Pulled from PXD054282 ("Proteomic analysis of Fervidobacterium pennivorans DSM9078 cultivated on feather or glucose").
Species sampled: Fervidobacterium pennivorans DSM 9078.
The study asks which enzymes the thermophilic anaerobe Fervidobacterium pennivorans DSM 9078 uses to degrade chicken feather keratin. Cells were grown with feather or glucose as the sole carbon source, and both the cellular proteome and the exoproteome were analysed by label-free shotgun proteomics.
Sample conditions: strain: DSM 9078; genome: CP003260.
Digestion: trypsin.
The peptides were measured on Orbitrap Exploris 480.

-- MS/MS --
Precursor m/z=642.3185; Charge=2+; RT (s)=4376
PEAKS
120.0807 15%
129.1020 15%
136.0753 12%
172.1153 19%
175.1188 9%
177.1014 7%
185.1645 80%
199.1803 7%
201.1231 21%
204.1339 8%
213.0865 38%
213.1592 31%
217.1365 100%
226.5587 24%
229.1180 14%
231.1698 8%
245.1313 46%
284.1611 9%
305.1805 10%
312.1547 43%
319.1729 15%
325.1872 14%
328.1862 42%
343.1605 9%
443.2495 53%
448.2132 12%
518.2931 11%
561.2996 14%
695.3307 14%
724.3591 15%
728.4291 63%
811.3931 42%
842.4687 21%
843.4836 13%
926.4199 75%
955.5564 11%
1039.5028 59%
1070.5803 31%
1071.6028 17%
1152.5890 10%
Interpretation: MLIDSYLESGR
Confidence in the match: 0.99
PTMs: none
Formula: C55H90N14O19S
Calculated monoisotopic mass: 1282.6227 Da
Precursor mass error: -0.2 ppm
Explained intensity: 39%
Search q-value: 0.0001
Measured neutral mass: 1282.622 Da
Residues whose order the peaks leave open: S9-G10
What each peak is:
- Imm-Y, 136.08
- y1, 175.12
- a2, 217.14
- b2, 245.13
- y3, 319.17
- y4, 448.21
- y5, 561.30
- y6, 724.36
- y7, 811.39
- y8, 926.42
- y9, 1039.50
- y10, 1152.59